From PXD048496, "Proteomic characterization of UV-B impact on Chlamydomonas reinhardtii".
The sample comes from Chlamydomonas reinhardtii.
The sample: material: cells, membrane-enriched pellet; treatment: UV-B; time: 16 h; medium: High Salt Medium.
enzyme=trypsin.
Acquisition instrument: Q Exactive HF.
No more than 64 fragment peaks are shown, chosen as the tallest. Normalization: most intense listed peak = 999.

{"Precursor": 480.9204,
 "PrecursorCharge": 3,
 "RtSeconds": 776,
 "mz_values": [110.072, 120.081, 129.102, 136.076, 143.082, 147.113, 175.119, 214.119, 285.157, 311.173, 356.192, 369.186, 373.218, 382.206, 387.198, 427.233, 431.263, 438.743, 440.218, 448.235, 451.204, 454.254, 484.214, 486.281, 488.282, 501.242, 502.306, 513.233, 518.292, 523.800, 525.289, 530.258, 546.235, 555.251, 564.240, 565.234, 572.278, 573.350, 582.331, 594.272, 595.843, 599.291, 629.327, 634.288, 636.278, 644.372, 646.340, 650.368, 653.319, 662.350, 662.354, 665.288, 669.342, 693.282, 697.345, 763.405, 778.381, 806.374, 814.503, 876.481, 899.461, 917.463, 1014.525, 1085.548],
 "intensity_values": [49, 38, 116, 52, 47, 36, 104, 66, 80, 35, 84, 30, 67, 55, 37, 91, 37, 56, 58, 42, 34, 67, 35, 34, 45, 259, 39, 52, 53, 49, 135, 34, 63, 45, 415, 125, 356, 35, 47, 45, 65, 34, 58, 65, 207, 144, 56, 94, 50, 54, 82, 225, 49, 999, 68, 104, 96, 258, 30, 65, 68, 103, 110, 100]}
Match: AAAAAAPGSEAAAAAAAK
Reliability: confident
Alternatives: -
Mods: none; Chemical formula: C60H101N19O22; Monoisotopic mass: 1439.7369 Da; Error: +1.7 ppm; Intensity explained: 18%; Cleavages seen: 10 of 17; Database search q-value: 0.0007; Protein match: Mitochondrial proton/calcium exchanger protein (CHLRE_15g639150v5, A0A2K3CWS2); Order not fixed by the main ion series: G8-E10
What each peak is: 147.113 [y1]; 431.263 [y5]; 502.306 [y6]; 644.372 [y8]; 917.463 [y11]; 1014.525 [y12]; 1085.548 [y13]; 143.082 [b2]; 214.119 [b3]; 285.157 [b4]; 356.192 [b5]; 427.233 [b6]; 129.102 [y1-H2O]; 899.461 [y11-H2O]
Likely also present: ERYDEIANEM(+15.99)R (3+), giving 175.119 [y1]; 564.240 [b4]; 636.278 [y5]; 693.282 [b5]; 806.374 [b6]